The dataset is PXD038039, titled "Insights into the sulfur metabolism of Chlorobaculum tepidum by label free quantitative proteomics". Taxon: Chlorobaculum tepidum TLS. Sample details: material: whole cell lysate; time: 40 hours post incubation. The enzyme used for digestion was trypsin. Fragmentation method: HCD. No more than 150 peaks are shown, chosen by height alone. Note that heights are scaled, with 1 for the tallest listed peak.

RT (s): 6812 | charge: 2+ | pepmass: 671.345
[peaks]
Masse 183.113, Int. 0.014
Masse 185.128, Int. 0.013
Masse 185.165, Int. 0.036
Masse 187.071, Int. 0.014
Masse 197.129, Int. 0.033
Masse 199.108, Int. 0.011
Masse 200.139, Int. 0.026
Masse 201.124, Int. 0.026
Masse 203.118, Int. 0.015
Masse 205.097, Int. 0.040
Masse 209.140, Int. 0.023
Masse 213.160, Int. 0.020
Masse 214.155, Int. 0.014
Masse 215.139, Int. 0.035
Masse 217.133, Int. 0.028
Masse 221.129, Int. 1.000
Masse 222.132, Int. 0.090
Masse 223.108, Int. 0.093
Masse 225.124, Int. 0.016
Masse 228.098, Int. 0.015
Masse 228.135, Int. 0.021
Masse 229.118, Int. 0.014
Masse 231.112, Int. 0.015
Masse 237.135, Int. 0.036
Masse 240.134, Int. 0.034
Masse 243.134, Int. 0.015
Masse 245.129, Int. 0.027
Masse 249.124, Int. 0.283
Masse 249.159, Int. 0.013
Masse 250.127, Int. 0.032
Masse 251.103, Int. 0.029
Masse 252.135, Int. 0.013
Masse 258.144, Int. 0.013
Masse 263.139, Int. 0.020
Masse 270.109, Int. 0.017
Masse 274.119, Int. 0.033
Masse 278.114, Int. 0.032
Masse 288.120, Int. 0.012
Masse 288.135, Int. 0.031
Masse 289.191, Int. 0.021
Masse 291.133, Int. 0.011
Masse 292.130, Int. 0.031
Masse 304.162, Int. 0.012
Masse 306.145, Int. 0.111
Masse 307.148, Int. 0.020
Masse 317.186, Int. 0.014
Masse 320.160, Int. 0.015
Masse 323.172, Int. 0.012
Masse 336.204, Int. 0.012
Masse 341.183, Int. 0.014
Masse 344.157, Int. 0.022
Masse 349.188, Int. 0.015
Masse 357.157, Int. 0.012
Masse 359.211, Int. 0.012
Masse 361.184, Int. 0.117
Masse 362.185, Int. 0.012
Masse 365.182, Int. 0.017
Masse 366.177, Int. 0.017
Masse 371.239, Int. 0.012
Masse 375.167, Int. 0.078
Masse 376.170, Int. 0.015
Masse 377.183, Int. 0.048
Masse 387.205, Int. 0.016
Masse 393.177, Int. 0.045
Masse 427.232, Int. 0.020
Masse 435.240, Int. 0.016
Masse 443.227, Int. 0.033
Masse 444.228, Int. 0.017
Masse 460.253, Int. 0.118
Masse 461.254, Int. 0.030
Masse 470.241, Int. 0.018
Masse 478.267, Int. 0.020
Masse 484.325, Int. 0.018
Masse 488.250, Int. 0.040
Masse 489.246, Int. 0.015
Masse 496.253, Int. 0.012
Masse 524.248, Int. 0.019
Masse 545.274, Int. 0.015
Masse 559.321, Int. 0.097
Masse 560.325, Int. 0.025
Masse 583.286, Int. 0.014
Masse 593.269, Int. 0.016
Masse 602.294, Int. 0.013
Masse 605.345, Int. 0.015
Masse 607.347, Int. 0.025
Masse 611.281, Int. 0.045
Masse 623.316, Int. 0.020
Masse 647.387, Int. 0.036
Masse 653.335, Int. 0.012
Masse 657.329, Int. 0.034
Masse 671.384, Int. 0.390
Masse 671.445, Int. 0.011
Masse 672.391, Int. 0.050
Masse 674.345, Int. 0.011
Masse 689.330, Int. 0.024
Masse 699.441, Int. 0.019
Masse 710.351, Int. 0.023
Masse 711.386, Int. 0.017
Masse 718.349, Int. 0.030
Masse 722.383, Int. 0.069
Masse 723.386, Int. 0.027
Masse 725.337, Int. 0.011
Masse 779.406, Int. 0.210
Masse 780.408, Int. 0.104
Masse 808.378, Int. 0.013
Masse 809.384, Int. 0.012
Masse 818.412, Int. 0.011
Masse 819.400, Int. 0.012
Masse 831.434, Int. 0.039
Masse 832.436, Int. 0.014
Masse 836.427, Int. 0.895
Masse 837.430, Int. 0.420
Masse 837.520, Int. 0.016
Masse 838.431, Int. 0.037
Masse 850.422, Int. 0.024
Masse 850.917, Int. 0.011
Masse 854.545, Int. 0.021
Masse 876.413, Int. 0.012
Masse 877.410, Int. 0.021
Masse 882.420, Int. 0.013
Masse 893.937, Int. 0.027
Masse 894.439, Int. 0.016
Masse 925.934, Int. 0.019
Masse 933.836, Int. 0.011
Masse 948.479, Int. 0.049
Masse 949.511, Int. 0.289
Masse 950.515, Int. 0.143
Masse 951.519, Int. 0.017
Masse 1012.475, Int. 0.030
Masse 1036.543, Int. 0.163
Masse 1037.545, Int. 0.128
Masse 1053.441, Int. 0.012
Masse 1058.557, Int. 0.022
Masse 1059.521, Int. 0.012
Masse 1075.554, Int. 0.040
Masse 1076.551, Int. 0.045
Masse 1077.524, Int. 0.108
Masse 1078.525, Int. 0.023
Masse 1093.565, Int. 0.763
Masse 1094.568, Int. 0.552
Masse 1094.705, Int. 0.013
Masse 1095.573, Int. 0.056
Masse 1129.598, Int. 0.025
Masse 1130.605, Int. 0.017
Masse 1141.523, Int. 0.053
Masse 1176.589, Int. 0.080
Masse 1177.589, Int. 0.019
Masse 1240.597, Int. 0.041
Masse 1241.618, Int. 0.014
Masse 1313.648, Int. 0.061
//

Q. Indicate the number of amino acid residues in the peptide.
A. 13 residues.

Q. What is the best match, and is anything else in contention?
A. TFGSLGGYVVGER 99%

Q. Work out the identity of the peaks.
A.
* 183.113 = internal SL-H2O
* 187.071 = internal GE
* 201.124 = internal SL
* 205.097 = internal FG
* 221.129 = a2
* 222.132 = a2 M+1
* 228.135 = internal LGG
* 231.112 = b2-H2O
* 240.134 = internal GSL-H2O
* 249.124 = b2
* 250.127 = b2 M+1
* 258.144 = internal GSL
* 263.139 = internal YV
* 274.119 = internal FGS-H2O
* 278.114 = internal GGY
* 288.135 = b3-H2O
* 292.130 = internal FGS
* 304.162 = y2
* 306.145 = b3
* 307.148 = b3 M+1
* 320.160 = internal GYV
* 344.157 = y3-NH3
* 361.184 = y3
* 362.185 = y3 M+1
* 365.182 = a4
* 375.167 = b4-H2O
* 376.170 = b4-H2O M+1
* 377.183 = internal GGYV
* 393.177 = b4
* 443.227 = y4-NH3
* 444.228 = y4-NH3 M+1
* 460.253 = y4
* 461.254 = y4 M+1
* 488.250 = b5-H2O
* 545.274 = b6-H2O
* 559.321 = y5
* 560.325 = y5 M+1
* 602.294 = b7-H2O
* 722.383 = y6
* 723.386 = y6 M+1
* 779.406 = y7
* 780.408 = y7 M+1
* 818.412 = y8-H2O
* 819.400 = y8-NH3
* 836.427 = y8
* 837.430 = y8 M+1
* 838.431 = y8 M+2
* 949.511 = y9
* 950.515 = y9 M+1
* 951.519 = y9 M+2
* 1036.543 = y10
* 1037.545 = y10 M+1
* 1075.554 = y11-H2O
* 1076.551 = y11-H2O M+1
* 1093.565 = y11
* 1094.568 = y11 M+1
* 1095.573 = y11 M+2
Another precursor seems to contribute: YSGTEVHVEGEDYLIM[+15.9949]R [z=3] - b2 251.103, y3 435.240, y5 711.386, y8 1012.475, y9 1141.523, y10 1240.597